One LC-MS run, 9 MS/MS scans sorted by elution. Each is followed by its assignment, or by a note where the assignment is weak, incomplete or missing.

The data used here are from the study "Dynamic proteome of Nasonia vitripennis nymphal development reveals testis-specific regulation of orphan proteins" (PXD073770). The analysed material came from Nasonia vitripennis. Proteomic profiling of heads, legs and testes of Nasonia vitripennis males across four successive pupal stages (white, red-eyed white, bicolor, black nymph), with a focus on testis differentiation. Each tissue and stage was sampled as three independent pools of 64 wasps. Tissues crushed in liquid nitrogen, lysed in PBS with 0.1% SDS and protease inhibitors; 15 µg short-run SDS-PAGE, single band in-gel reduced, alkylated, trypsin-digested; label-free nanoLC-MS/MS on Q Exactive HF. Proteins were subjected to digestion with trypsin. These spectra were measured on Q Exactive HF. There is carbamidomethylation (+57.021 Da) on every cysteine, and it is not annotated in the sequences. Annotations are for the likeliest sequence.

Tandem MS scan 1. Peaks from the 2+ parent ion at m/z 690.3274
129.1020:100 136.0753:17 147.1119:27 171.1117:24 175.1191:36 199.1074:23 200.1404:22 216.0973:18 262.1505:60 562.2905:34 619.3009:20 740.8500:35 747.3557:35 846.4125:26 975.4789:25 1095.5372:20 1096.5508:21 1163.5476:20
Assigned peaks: 175.1191 is y1, 216.0973 is b2, 262.1505 is y2, 619.3009 is y5, 747.3557 is y6, 975.4789 is y8, 1163.5476 is y10
Sequence: TNSTEVQEIDSR isolated at M+1 - firm, 99%
Elemental formula: C54H91N17O25
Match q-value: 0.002
Protein match: Uncharacterized protein (A0A7M7T903)
Location: 75-86

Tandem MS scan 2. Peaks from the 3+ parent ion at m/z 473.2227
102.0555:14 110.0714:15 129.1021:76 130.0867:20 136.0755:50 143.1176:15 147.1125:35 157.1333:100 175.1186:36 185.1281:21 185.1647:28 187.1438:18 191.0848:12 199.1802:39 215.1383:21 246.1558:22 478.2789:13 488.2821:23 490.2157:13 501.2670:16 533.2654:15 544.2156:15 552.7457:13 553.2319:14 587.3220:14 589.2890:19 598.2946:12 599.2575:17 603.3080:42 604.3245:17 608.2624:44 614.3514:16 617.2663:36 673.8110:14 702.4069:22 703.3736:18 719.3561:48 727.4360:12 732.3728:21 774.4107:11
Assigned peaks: 102.0555 is Imm-E, 129.1021 is y1-H2O, 130.0867 is y1-NH3, 136.0755 is Imm-Y, 147.1125 is y1, 157.1333 is a2, 185.1281 is b2, 552.7457 is y9²⁺, 608.2624 is y10-H2O²⁺, 617.2663 is y10²⁺, 673.8110 is y11²⁺
Sequence: AIEGAEELKYEK + a calcium ion in place of two protons (+37.947 Da) (site open) - tentative, 40%

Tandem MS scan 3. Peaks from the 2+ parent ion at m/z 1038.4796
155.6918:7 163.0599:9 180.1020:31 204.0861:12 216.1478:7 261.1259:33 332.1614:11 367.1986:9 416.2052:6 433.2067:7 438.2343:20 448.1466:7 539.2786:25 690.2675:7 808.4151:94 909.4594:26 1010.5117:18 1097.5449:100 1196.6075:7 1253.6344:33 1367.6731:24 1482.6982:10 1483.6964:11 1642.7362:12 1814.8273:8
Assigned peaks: 261.1259 is b2, 332.1614 is b3, 367.1986 is y3, 433.2067 is b4, 438.2343 is y4, 448.1466 is internal ATCD, 539.2786 is y5, 690.2675 is b6-H2O, 808.4151 is y8, 909.4594 is y9, 1010.5117 is y10, 1097.5449 is y11, 1196.6075 is y12, 1253.6344 is y13, 1367.6731 is y14, 1482.6982 is y15, 1483.6964 is y15 isotope, 1642.7362 is y16, 1814.8273 is y18
Sequence: LM(ox)ATCDNGVSTTPTATAGYK isolated at M+1 - firm, 99%
Elemental formula: C85H139N23O33S2
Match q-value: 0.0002
Protein match: N-acetyl-D-glucosamine kinase (100122843, A0A7M7LJR5)
Location: 373-392

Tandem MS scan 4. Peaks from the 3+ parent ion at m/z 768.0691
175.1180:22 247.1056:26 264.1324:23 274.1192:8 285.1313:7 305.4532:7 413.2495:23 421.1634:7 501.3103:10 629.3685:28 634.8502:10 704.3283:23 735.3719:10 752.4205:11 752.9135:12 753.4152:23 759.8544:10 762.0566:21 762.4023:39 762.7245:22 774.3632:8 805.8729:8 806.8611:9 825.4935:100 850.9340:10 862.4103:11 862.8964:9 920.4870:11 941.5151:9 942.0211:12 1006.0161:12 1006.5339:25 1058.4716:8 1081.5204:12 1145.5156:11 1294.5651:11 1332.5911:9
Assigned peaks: 175.1180 is y1, 264.1324 is a2, 274.1192 is b2-H2O, 413.2495 is y8²⁺, 421.1634 is b3, 501.3103 is y5, 629.3685 is y6, 634.8502 is y12²⁺, 752.9135 is y14²⁺, 762.0566 is prec-H2O³⁺, 762.4023 is prec-NH3³⁺, 825.4935 is y8, 941.5151 is y17²⁺, 942.0211 is y17²⁺ isotope, 1006.0161 is y18²⁺, 1332.5911 is b11-NH3
Sequence: QYEYTIHVN(deam)AEKPVQGAVVR - fair, 80%

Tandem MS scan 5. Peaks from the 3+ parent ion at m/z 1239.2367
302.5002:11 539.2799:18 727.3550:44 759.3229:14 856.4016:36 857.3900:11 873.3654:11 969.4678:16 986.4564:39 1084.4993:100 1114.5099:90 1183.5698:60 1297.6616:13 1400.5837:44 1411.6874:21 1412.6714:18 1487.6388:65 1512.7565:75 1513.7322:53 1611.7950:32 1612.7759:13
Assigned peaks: 539.2799 is y4, 727.3550 is y6, 759.3229 is b6, 856.4016 is y7, 873.3654 is b7, 969.4678 is y8, 986.4564 is b8, 1084.4993 is y9, 1114.5099 is b9, 1183.5698 is y10, 1400.5837 is b12, 1411.6874 is y12, 1412.6714 is y26-NH3²⁺, 1487.6388 is b13, 1512.7565 is y13, 1611.7950 is y14
Sequence: NTEREENLQGNDSPTSNSEVTDLVDLESTTYQK isolated at M+2 - good, 85%; else NTEREENLQGNDSPTSN(deam)SEVTDLVDLESTTYQK isolated at M+1 - speculative, 5%
Elemental formula: C151H241N43O66
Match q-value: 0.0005
Protein match: Endonuclease/exonuclease/phosphatase domain-containing protein (103316704, A0A7M7H7C7)
Location: 404-436

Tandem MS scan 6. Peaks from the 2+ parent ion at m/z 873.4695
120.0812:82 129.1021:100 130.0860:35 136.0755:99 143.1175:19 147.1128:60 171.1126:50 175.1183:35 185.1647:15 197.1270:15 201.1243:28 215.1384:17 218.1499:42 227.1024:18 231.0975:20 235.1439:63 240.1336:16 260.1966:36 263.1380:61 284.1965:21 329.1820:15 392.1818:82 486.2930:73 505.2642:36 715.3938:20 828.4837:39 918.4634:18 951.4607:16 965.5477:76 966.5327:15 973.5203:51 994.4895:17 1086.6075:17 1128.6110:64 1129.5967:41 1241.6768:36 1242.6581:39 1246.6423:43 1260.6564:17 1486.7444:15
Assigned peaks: 143.1175 is a2, 171.1126 is b2, 201.1243 is y2-NH3, 218.1499 is y2, 284.1965 is b3, 329.1820 is y3-NH3, 973.5203 is y9, 1086.6075 is y10, 1246.6423 is y11
Sequence: AVLSQCISDLQALQKA isolated at M+1 - good, 90%
Elemental formula: C74H129N21O25S
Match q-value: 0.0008
Protein match: ATP synthase subunit b (100124008, A0A7M6UW33)
Location: 223-238
Another precursor seems to contribute: VYEILYHLTQPEIK (2+, m/z 873.48): 147.1128 is y1, 260.1966 is y2, 263.1380 is b2, 392.1818 is b3, 486.2930 is y4, 505.2642 is b4, 715.3938 is y6, 828.4837 is y7, 1260.6564 is b10

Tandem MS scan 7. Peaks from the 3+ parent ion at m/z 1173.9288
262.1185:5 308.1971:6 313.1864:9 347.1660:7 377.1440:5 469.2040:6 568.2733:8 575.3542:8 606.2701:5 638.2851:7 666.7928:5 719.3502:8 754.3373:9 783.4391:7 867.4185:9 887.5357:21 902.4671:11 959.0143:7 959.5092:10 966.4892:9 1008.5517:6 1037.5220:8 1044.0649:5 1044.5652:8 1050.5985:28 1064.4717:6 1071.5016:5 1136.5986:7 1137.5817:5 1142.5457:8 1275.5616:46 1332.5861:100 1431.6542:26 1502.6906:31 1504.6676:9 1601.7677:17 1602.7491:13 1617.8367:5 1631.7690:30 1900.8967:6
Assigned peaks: 308.1971 is internal PPL, 313.1864 is internal PSK, 347.1660 is y3, 469.2040 is internal PGNEA, 568.2733 is internal PGNEAV, 575.3542 is internal PPLPAV, 606.2701 is y5, 638.2851 is y11²⁺, 666.7928 is y12²⁺, 719.3502 is y6, 783.4391 is b7, 902.4671 is b18²⁺, 959.0143 is b19²⁺, 959.5092 is b19²⁺ isotope, 1008.5517 is b20²⁺, 1044.0649 is b21²⁺, 1044.5652 is b21²⁺ isotope, 1050.5985 is b10, 1064.4717 is y9, 1275.5616 is y11, 1332.5861 is y12, 1431.6542 is y13, 1502.6906 is y14, 1601.7677 is y15, 1900.8967 is y18
Sequence: YPSKPPLPAVPGNEAVGEIVAVGPNTEDLCVGDR isolated at M+2 - good, 90%
Elemental formula: C154H245N41O51S
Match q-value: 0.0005
Protein match: Enoyl-[acyl-carrier-protein] reductase, mitochondrial (100119843, A0A7M7LLY5)
Location: 83-116

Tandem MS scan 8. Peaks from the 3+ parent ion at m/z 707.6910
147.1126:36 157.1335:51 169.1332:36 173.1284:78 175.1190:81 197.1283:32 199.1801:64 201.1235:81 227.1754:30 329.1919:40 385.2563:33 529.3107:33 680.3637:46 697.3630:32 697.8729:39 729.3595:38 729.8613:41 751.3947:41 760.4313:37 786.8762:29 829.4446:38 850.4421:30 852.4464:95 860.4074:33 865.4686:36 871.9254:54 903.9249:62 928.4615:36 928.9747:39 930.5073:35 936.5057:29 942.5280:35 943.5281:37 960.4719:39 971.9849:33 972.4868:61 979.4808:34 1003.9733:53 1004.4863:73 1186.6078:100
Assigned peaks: 173.1284 is a2, 175.1190 is y1, 201.1235 is b2, 697.3630 is y12-CH4SO²⁺, 729.3595 is y12²⁺, 729.8613 is y12²⁺ isotope, 786.8762 is y13²⁺, 860.4074 is y14²⁺, 871.9254 is y15-CH4SO²⁺, 903.9249 is y15²⁺, 960.4719 is y16²⁺, 971.9849 is y17-CH4SO²⁺, 972.4868 is y17-CH4SO²⁺ isotope, 1003.9733 is y17²⁺, 1186.6078 is b11-NH3
Sequence: ISLSFDGVLRDDM(ox)IGFYR isolated at M+1 - good, 90%
Elemental formula: C95H146N24O29S
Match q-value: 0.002
Protein match: Aminopeptidase N (A0A7M7QIJ2)
Location: 132-149

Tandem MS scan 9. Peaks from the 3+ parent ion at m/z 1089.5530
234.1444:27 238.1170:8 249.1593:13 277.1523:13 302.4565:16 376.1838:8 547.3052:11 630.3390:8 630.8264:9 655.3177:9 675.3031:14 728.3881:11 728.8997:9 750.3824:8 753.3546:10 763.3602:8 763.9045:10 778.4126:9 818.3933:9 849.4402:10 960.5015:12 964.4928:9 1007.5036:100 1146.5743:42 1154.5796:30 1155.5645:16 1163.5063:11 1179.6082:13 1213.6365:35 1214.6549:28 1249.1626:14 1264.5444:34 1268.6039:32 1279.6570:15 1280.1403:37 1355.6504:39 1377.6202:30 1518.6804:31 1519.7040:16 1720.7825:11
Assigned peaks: 234.1444 is y2, 249.1593 is a2, 277.1523 is b2, 547.3052 is y5, 960.5015 is b9, 1007.5036 is y9, 1146.5743 is b11, 1154.5796 is y10, 1268.6039 is y11, 1355.6504 is y12, 1518.6804 is y13, 1720.7825 is y15
Sequence: YLAGNNLTIADLLTATTYSNFPFTDVDVSK isolated at M+2 - good, 90%
Elemental formula: C148H226N34O49
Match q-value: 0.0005
Protein match: Uncharacterized protein (100114423, A0A7M6UDL5)
Location: 147-176